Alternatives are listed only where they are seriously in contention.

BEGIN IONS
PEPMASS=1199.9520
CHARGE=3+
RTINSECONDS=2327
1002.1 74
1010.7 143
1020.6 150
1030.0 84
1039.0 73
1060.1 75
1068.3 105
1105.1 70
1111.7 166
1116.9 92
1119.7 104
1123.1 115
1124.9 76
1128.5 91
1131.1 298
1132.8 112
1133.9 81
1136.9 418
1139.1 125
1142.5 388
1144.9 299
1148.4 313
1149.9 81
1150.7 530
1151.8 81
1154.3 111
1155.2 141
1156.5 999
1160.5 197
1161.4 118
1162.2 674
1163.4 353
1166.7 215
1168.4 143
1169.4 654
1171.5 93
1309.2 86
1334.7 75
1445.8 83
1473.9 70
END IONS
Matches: {"DQPRRRRQAPQGNEAFAREGKEARANNAAHPV": 0.60, "anything else": 0.40}
Peak identities:
mz,ion
1169.4,y_22^2
1020.6,y_10
1132.8,b_19^2
1068.3,b_18^2
1445.8,y_14-H2O
1334.7,y_13
1105.1,y_21^2

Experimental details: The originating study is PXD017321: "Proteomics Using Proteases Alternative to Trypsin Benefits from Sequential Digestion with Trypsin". Species of origin: Schizosaccharomyces pombe OY26. Recorded for this sample: strain: oy26; material: whole cell lysate; extract: in-gel digest with AspN. Digestion protease: Asp-N. Note that the data were acquired on LTQ Orbitrap Elite with CID fragmentation. The fragment scans are low resolution (about ±0.5 m/z).